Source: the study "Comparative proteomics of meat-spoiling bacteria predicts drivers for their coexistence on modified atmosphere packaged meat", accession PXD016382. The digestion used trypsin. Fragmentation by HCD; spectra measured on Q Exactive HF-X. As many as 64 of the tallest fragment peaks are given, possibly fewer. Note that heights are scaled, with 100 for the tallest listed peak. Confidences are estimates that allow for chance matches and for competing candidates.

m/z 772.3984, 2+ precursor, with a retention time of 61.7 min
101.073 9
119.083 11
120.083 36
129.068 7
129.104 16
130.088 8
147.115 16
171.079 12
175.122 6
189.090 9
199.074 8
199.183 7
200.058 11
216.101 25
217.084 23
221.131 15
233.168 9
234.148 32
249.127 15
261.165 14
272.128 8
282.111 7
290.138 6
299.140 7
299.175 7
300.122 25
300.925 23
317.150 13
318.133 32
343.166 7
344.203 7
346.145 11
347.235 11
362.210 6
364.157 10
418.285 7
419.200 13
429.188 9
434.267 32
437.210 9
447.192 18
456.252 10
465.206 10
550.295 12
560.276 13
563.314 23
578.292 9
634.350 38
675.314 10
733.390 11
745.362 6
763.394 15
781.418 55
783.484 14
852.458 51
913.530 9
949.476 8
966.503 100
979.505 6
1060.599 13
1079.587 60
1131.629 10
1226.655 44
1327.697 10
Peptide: TN[Deamidated]TFLNAFAESLSK
Reliability: 85%
Theoretical neutral mass: 1542.7566 Da; Precursor mass error: +16.6 ppm; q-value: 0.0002; Species: Brochothrix thermosphacta; Observed mass: 1542.782 Da
Interpreted peaks: 120.083: imm. F, 129.104: y1-H2O, 130.088: y1-NH3, 147.115: y1, 189.090: a2, 199.074: b2-H2O, 200.058: b2-NH3, 217.084: b2, 221.131: internal-TF-CO, 233.168: internal-FL-CO, 234.148: y2, 249.127: internal-TF, 261.165: internal-FL, 290.138: a3, 299.175: internal-LNA, 300.122: b3-H2O, 318.133: b3, 344.203: internal-TFL-H2O, 346.145: internal-N[Deamidated]TF-H2O, 347.235: y3, 362.210: internal-TFL, 364.157: internal-N[Deamidated]TF, 419.200: internal-AFAE, 434.267: y4, 437.210: a4, 447.192: b4-H2O, 465.206: b4, 550.295: a5, 560.276: b5-H2O, 563.314: y5, 578.292: b5, 634.350: y6, 675.314: b6-NH3, 745.362: b7-H2O, 763.394: prec-H2O++, 781.418: y7, 852.458: y8, 949.476: y9-NH3, 966.503: y9, 1079.587: y10, 1226.655: y11, 1327.697: y12